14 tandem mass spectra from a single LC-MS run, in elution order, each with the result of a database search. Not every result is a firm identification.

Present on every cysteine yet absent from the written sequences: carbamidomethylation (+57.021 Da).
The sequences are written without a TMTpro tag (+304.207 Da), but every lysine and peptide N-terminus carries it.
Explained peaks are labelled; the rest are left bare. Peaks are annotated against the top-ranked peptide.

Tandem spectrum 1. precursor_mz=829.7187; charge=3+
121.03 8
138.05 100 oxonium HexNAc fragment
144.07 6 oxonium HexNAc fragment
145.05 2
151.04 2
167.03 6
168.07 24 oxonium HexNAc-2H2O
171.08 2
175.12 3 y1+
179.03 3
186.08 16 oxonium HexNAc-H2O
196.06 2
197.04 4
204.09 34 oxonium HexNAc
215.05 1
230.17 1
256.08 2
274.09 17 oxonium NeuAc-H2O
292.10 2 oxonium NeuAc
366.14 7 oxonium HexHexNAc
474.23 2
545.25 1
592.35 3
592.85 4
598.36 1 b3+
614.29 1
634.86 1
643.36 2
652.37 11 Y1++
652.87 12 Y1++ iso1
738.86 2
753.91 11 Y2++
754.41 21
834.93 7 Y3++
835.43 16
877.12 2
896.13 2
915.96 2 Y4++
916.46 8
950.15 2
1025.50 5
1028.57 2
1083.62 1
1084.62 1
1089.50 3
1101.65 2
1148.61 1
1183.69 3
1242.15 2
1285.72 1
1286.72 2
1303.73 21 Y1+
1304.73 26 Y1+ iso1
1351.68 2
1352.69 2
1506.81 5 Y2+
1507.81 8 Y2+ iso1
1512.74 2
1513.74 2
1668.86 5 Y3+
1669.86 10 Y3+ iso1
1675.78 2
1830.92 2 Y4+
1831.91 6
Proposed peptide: GHVN(+1386.49)ITR
Confidence: high, 90%
Precursor mass error: -0.0 ppm

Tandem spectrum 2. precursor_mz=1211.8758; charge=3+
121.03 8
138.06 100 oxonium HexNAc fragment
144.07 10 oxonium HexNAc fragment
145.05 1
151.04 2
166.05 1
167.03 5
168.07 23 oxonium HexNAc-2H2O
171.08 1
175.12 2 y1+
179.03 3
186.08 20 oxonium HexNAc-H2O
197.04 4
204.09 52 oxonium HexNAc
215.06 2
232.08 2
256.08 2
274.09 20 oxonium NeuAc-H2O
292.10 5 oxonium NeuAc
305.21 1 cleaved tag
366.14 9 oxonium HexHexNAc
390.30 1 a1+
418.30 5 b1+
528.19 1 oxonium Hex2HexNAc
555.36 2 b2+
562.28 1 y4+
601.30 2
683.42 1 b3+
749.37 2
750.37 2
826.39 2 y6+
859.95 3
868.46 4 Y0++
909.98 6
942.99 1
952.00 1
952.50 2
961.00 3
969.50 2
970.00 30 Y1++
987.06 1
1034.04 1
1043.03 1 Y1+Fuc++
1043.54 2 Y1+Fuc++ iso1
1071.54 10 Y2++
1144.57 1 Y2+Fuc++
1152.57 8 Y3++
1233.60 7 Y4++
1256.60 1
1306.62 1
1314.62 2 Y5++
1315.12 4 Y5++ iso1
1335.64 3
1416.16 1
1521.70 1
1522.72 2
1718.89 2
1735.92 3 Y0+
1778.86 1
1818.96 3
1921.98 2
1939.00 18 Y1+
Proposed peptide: IHQN(+1897.68)ITYQVCR
Confidence: high, 90%
Precursor mass error: +2.0 ppm

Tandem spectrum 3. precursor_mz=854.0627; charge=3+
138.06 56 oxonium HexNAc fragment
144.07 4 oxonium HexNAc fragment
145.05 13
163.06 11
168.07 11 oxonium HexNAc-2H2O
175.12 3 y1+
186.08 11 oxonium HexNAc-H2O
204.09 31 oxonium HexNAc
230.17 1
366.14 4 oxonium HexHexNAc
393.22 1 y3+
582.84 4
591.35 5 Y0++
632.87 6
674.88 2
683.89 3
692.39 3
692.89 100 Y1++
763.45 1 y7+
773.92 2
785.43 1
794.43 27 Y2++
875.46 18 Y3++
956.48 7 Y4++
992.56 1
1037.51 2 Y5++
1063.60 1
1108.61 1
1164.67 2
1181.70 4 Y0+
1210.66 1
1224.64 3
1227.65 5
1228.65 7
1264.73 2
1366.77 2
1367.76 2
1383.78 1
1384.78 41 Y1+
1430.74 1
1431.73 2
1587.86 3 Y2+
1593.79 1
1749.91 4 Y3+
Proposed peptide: N(+1378.48)GTLVAFR
Confidence: high, 90%
Precursor mass error: +0.7 ppm

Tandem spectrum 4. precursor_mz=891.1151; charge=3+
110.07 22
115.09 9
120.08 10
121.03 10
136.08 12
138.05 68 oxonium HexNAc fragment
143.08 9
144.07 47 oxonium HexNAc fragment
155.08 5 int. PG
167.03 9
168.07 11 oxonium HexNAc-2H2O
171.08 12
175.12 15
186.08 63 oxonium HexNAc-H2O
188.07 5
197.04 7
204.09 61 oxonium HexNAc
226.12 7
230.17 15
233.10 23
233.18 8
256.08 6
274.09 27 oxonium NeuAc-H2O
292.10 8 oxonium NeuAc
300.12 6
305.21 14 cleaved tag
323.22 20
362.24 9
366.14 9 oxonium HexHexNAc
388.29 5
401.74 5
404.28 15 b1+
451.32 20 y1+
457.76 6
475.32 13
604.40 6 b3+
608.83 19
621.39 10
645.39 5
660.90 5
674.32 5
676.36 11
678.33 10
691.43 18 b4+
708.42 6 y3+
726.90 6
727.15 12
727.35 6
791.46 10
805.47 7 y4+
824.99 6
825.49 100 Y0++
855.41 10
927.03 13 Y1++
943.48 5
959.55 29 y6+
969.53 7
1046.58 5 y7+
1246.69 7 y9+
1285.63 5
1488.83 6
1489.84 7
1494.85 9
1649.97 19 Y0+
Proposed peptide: VSLSPGPEQK with O-linked sugar of composition HexNAc2Hex2NeuAc1 (+1021.360 Da) (unlocalised)
Confidence: high, 90%

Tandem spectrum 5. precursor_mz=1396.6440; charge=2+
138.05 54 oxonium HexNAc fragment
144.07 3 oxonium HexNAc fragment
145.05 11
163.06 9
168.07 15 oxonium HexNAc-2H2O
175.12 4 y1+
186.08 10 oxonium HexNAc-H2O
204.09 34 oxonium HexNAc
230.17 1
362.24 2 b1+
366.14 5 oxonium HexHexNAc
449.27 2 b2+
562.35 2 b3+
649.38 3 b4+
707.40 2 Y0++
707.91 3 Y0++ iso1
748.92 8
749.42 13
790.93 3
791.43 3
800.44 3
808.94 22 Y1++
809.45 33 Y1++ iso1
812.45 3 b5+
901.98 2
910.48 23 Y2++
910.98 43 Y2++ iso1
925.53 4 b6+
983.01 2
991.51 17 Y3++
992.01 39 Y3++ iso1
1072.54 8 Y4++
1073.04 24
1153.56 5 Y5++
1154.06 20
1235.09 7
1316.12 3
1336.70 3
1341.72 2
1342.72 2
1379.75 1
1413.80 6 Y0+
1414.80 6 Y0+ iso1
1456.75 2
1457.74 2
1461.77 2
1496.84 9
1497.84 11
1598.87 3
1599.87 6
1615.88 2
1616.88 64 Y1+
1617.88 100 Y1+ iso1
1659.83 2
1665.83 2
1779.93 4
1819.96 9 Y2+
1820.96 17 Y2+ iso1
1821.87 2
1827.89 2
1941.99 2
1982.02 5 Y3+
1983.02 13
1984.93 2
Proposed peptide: GSLSYLN(+1378.48)VTR
Confidence: high, 90%
Precursor mass error: +1.1 ppm

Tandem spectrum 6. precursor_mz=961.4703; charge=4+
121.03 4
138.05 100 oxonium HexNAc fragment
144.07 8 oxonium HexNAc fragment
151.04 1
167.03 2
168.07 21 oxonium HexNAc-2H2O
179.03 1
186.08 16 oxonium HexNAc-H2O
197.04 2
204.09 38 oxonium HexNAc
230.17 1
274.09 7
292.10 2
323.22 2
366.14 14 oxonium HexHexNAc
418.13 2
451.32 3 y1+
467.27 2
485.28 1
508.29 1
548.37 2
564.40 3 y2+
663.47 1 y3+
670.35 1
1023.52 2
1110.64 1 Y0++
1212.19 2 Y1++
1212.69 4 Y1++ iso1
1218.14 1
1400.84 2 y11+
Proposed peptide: ANTTQPGIVEGGQVLK plus an N-glycan near 1623 Da; its composition is open
Confidence: high, 90%

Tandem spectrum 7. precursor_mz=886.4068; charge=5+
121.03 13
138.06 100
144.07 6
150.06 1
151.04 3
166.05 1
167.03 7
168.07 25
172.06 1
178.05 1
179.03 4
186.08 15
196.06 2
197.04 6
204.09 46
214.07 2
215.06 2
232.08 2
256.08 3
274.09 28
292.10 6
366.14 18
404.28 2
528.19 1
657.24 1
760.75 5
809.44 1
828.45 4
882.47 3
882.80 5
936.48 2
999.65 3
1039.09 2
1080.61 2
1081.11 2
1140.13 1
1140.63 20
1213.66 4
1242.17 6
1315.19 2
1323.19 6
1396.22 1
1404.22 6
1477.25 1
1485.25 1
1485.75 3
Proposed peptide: no peptide assigned

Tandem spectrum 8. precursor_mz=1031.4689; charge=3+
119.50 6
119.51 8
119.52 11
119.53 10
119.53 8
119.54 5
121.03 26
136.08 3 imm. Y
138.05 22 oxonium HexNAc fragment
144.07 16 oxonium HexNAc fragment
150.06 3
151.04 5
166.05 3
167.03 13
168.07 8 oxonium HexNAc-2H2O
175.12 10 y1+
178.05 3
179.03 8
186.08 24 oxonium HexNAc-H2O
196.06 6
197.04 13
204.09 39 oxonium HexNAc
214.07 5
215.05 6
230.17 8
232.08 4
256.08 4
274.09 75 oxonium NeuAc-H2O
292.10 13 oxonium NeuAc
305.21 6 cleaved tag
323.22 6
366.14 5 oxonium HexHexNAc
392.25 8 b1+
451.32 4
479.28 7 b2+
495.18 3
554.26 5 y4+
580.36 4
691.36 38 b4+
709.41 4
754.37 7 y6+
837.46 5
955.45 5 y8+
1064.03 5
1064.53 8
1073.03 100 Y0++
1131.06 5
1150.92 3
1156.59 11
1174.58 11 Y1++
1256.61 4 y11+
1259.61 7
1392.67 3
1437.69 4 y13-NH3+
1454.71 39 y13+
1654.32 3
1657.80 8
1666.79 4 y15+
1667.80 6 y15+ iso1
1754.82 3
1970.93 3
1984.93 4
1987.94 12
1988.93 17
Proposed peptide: SSPDPTSTLSNTVSYER and O-linked sugar of composition HexNAc1Hex1NeuAc2 (+947.323 Da), position not fixed by the fragments
Confidence: high, 90%

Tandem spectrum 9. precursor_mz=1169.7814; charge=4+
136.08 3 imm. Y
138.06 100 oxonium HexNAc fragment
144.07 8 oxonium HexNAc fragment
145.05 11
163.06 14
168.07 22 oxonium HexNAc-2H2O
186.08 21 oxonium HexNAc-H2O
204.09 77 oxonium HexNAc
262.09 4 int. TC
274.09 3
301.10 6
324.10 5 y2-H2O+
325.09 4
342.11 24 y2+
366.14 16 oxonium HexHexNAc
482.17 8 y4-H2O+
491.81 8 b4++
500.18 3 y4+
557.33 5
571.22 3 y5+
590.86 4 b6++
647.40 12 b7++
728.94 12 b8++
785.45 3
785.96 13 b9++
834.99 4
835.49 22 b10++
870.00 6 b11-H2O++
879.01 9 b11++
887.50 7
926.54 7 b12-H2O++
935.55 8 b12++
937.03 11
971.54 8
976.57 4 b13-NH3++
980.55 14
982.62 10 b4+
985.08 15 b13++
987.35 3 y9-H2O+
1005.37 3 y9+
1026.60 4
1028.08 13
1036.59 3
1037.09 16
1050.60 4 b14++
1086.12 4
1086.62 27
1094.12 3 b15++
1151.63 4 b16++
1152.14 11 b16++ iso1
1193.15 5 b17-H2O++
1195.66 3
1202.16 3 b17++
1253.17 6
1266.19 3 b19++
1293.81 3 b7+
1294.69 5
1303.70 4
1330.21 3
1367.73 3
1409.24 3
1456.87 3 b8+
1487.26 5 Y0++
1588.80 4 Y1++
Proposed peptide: STGKPTLYN(+1702.58)VSLVMSDTAGTCY
Confidence: high, 90%
Precursor mass error: +0.7 ppm

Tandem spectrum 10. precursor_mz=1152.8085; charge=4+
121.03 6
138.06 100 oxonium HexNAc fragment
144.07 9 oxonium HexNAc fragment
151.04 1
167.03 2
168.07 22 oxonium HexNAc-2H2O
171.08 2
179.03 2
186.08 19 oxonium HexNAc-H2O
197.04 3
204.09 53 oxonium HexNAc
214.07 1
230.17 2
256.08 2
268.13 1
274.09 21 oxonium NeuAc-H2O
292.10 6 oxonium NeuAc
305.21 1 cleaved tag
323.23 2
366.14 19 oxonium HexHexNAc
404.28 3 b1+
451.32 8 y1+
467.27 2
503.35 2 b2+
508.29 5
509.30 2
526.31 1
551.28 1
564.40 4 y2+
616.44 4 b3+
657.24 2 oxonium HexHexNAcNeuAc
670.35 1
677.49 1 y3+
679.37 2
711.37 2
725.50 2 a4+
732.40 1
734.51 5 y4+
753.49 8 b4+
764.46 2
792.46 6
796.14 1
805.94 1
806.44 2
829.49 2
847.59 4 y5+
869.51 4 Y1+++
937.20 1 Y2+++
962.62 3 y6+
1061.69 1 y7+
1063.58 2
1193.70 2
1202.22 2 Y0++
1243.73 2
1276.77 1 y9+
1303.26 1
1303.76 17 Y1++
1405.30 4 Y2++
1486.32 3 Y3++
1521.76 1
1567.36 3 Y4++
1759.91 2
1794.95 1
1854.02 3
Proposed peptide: VVLHPN(+2204.77)YSQVDIGLIK
Confidence: high, 90%
Precursor mass error: +3.1 ppm

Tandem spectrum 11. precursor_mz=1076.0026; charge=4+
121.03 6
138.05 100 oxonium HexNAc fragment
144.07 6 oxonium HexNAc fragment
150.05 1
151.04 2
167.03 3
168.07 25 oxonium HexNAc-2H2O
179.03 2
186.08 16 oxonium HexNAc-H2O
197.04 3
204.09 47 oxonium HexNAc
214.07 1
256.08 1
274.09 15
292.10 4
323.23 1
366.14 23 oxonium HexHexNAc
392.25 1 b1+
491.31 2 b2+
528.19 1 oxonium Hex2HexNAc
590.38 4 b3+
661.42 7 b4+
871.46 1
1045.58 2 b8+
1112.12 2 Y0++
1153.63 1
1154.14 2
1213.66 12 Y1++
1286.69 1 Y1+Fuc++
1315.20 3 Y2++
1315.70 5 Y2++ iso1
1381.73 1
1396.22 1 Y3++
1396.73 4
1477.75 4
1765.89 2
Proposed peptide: SVVAPATDGGLNLTSTFLR with an N-glycan of about 2077 Da, composition not settled, taking the precursor as the M+1 isotope peak
Confidence: high, 90%

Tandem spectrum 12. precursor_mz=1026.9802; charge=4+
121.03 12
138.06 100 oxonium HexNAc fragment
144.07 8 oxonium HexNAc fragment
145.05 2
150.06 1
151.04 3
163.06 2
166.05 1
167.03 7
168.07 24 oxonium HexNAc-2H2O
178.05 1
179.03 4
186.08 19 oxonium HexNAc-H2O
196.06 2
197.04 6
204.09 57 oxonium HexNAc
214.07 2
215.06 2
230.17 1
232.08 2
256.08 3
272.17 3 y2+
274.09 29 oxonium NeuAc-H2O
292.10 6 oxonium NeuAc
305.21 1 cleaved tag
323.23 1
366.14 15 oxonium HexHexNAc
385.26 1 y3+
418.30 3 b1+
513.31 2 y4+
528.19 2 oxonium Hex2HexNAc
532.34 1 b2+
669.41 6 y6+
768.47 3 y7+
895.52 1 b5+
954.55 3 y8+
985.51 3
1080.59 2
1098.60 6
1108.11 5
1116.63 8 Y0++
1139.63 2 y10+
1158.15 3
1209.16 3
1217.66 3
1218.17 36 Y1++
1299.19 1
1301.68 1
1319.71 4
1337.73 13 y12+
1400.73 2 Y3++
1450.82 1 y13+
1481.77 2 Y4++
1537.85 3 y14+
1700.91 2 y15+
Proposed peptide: LN(+1872.65)YSLPTGQWVGVQLPR
Confidence: high, 90%
Precursor mass error: +0.6 ppm

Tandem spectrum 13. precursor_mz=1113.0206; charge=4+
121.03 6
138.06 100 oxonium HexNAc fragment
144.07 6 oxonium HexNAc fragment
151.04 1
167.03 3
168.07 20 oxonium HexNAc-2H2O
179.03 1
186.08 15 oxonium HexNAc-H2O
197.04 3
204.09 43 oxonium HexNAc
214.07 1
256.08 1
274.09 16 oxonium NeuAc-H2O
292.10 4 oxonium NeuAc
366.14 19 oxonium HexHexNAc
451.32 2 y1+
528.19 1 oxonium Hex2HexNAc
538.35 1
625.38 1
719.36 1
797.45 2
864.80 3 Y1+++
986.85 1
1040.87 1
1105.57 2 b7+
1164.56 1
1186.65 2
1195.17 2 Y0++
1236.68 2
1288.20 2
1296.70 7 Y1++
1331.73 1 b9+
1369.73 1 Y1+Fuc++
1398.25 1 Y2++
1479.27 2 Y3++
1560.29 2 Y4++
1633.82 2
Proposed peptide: DLQSLEDILHQVEN(+2059.73)K
Confidence: high, 90%
Precursor mass error: +0.8 ppm

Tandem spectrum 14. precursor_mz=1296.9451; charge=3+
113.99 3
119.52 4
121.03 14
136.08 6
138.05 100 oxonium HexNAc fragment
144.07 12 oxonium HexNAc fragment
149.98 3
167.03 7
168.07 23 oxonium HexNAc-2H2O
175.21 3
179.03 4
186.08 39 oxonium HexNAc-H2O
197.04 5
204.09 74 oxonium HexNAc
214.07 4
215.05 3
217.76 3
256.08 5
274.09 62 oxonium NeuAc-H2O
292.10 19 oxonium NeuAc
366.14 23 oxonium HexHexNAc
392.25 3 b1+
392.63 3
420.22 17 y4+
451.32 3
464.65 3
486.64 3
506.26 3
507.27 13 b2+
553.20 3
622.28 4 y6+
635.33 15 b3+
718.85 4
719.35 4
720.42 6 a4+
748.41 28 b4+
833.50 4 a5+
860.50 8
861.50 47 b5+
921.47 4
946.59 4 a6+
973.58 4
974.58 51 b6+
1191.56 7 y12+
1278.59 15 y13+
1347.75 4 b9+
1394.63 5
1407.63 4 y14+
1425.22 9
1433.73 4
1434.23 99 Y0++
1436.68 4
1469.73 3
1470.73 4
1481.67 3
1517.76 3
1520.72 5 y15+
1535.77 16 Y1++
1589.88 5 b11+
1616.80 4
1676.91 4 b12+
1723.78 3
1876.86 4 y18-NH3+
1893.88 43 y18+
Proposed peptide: SDQLILPFELESPNVATSSDSGTR with O-linked sugar of composition HexNAc2Hex2NeuAc1 (+1021.360 Da) (unlocalised)
Confidence: high, 90%

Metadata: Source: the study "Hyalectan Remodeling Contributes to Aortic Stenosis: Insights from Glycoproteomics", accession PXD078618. Sampled organism(s): Homo sapiens. Sample conditions: material: aortic valve leaflet; extract: guanidine HCl extract, glycopeptide enriched (HILIC-Z); multiplexed groups: control valve, noncalcified and calcified regions of diseased valve, pooled reference. For digestion, trypsin was used. These are HCD spectra acquired on Orbitrap Ascend.